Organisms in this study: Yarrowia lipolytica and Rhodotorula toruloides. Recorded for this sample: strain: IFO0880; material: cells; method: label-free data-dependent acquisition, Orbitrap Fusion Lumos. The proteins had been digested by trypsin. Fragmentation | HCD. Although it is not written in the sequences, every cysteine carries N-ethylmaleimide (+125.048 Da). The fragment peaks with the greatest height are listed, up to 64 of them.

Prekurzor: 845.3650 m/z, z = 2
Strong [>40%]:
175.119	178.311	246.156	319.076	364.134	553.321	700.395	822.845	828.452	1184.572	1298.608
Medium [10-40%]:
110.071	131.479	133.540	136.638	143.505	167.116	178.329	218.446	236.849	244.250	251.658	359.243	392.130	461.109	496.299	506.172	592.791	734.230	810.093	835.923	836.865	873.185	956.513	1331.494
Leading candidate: CYNCQQFGHIAR
Match confidence: confident, 99%
Also possible: none found
Explained intensity: 62%
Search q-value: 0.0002
Order not shown by the fragments: C1-Y2
Peaks accounted for: 175.119 y1 | 246.156 y2 | 359.243 y3 | 496.299 y4 | 553.321 y5 | 700.395 y6 | 828.452 y7 | 956.513 y8 | 1184.572 y9 | 592.791 y9++ | 1298.608 y10 | 392.130 b2 | 506.172 b3 | 734.230 b4 | 1331.494 b9 | 364.134 a2 | 836.865 precursor-NH3++ | 110.071 Imm-H